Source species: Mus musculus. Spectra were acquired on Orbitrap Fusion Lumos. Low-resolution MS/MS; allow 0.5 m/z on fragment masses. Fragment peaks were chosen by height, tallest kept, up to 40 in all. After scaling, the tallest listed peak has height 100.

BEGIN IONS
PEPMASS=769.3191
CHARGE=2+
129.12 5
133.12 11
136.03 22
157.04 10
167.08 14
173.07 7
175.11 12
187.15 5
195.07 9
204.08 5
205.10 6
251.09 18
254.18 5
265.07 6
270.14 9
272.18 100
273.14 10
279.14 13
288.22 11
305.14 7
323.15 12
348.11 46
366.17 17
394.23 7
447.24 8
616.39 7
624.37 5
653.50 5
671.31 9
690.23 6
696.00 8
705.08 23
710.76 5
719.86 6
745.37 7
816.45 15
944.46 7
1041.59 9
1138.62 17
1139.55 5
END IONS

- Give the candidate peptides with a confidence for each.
  TMPS(ph)PQAETQDPR
Assignment confidence: 0.90
Not ruled out: T(ph)MPSPQAETQDPR [0.10]

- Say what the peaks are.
  y1-H2O = 157.04, y1 = 175.11, a2 = 205.10, y2-H2O = 254.18, y2 = 272.18, b7-H3PO4²⁺ = 348.11, y5 = 616.39, b6-H3PO4 = 624.37, y11²⁺ = 653.50, y6 = 745.37, y7 = 816.45, y8 = 944.46, y9 = 1041.59

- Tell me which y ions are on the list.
  y1, y2, y5, y6, y7, y8, y9 and y11.